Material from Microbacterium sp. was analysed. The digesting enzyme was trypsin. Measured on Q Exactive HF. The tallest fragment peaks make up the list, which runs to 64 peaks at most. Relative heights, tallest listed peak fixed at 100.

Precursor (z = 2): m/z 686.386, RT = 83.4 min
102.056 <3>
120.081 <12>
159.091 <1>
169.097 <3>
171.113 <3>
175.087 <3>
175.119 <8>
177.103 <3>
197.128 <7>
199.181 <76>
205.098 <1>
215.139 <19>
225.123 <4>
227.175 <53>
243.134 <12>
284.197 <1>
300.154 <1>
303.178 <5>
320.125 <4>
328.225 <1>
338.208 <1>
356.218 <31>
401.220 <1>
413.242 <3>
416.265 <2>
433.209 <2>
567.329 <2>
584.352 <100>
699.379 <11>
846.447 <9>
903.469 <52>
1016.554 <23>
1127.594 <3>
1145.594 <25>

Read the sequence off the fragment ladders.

The precursor at m/z 686.386 with charge 2+ has a neutral mass of 1370.757 Da.

Reading from the C-terminal end, the y series starts at water plus a proton (19.018):
y1 175.119: +156.101 = R
y? 303.178: +128.059 = a gap that could be Q, or A + G
y? 416.265: +113.087 = L/I
y? 584.352: +168.087 = a gap that could be A + P
y? 699.379: +115.027 = D
y? 846.447: +147.068 = F
y? 903.469: +57.022 = G
y? 1016.554: +113.085 = L/I
y? 1145.594: +129.040 = E
Last y ion to MH+: 226.17 = a gap consistent with L/I + L/I

b series (read from the N-terminus; start 1.007, a proton):
b2 227.175: +226.168 = a gap consistent with L/I + L/I
b3 356.218: +129.043 = E

Combined: <226.168>ELGFD<168.087>L<128.059>R. These steps give only the mass of each gap. Leu and Ile weigh the same, so both are written L.

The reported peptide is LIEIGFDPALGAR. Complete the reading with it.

The gap of 226.168 is LI, calculated 226.168.
The gap of 168.087 is PA, calculated 168.090.
The gap of 128.059 is GA, calculated 128.059.
Whole peptide: calculated 1370.756 Da, measured 1370.757.

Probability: 99%
Fragment annotation: imm E 102.056 | imm F 120.081 | int PA 169.097 | int IG 171.113 | y1 175.119 | int GF-CO 177.103 | a2 199.181 | int GF 205.098 | int IE-CO 215.139 | int IE-H2O 225.123 | b2 227.175 | int IE 243.134 | int EIG 300.154 | y3 303.178 | int GFD 320.125 | a3 328.225 | b3-H2O 338.208 | b3 356.218 | int IEIG 413.242 | y4 416.265 | int IGFD 433.209 | y6-NH3 567.329 | y6 584.352 | y7 699.379 | y8 846.447 | y9 903.469 | y10 1016.554 | y11-H2O 1127.594 | y11 1145.594